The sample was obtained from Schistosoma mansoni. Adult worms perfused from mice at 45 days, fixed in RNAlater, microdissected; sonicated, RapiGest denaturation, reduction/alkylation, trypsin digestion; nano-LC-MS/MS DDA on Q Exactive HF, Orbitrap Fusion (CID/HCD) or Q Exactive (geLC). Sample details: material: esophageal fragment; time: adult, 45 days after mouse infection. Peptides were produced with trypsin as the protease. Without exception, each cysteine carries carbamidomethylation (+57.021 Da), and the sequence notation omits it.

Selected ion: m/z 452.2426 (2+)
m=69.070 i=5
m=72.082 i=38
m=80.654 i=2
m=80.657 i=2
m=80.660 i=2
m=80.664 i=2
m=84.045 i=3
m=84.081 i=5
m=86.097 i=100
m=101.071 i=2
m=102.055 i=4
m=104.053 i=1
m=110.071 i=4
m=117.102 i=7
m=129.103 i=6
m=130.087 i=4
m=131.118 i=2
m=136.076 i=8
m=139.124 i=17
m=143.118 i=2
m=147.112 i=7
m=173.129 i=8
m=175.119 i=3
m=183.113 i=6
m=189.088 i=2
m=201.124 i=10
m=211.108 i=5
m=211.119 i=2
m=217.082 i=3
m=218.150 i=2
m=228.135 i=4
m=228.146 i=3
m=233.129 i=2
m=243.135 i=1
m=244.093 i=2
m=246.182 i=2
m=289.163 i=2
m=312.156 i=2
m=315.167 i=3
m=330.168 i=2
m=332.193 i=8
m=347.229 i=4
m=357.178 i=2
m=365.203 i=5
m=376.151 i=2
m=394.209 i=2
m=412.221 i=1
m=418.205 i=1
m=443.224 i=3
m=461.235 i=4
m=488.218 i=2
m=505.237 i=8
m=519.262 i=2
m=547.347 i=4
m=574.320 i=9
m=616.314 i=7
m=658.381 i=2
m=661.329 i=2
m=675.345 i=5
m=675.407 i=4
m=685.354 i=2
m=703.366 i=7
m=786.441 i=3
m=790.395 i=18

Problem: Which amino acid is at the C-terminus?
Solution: Lysine (K)

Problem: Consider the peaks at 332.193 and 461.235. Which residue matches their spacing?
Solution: The two peaks differ by 129.042; this matches glutamate (E), residue mass 129.043.

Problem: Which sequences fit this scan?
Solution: ISELENAK [confident]

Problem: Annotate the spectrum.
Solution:
ion	m/z
y1 +K	147.11
y2 +A	218.15
y3 +N	332.19
y4 +E	461.24
y5 +L	574.32
y6 +E	703.37
y7 +S	790.40
b2 +IS	201.12
b3 +E	330.17
y1-H2O	129.10
y1-NH3	130.09
y3-NH3	315.17
y4-H2O	443.22
y6-H2O	685.35
b2-H2O	183.11
b3-H2O	312.16
a2	173.13
internal SE-CO	189.09
internal SE	217.08
internal EL	243.14
internal EN	244.09
internal LEN	357.18
immonium E-H2O	84.05
immonium K-NH3	84.08
immonium L/I	86.10
immonium E	102.06

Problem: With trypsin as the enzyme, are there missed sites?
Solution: No site was missed.